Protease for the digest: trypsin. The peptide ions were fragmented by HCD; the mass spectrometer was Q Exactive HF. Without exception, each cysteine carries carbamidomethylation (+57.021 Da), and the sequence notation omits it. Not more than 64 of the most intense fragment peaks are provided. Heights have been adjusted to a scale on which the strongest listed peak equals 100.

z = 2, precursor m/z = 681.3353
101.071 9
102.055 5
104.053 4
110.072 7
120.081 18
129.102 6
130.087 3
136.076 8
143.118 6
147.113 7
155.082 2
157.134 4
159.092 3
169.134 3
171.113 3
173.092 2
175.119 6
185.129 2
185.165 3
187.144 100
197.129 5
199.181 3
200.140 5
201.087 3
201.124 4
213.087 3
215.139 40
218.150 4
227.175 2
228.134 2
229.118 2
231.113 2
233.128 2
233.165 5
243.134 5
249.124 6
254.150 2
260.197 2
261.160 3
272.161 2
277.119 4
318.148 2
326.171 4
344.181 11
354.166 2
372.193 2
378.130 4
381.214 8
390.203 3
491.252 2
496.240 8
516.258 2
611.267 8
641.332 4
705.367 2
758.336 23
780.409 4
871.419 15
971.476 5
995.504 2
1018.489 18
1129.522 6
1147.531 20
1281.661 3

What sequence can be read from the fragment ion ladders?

Taking the precursor at m/z 681.3353 with its charge of 2+, we get a neutral mass of 1360.656 Da.

y series, read from the C-terminus, starting from water plus a proton (19.018):
y1 147.113: +128.095 = K
y2 218.150: +71.037 = A
y3 381.214: +163.064 = Y
y4 496.240: +115.026 = D
y5 611.267: +115.027 = D
y6 758.336: +147.069 = F
y7 871.419: +113.083 = L/I
y8 1018.489: +147.070 = F
y9 1147.531: +129.042 = E
What is left from the last y ion to MH+: 214.13 = a gap that fits L/I + T (order open)

The b series goes from the N-terminus, and its starting value is a proton (1.007):
b2 215.139: +214.132 = a gap that fits L/I + T (order open)
b3 344.181: +129.042 = E
b4 491.252: +147.071 = F

The steps fix (214.132 Da)EFLFDDYAK, where a mass stands for residues that they leave open. L is written for L/I.

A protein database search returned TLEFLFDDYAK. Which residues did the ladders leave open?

The gap of 214.132 is TL, calculated 214.132.
Its calculated mass is 1360.655 Da, and the precursor gives 1360.656.

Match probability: 99%
Matched peaks: [(187.14, "a2"), (215.14, "b2"), (758.34, "y6"), (1147.53, "y9"), (120.08, "immonium F"), (1018.49, "y8"), (871.42, "y7"), (344.18, "b3"), (611.27, "y5"), (381.21, "y3"), (136.08, "immonium Y"), (496.24, "y4"), (147.11, "y1"), (129.10, "y1-H2O"), (249.12, "EF-CO internal"), (1129.52, "y9-H2O"), (102.06, "immonium E"), (197.13, "b2-H2O"), (200.14, "y2-H2O"), (243.13, "LE internal"), (233.17, "FL-CO internal"), (378.13, "FDD internal"), (218.15, "y2"), (277.12, "EF internal"), (326.17, "b3-H2O"), (201.12, "y2-NH3"), (261.16, "FL internal"), (130.09, "y1-NH3"), (390.20, "LEF internal"), (491.25, "b4"), (372.19, "LEF-H2O internal")]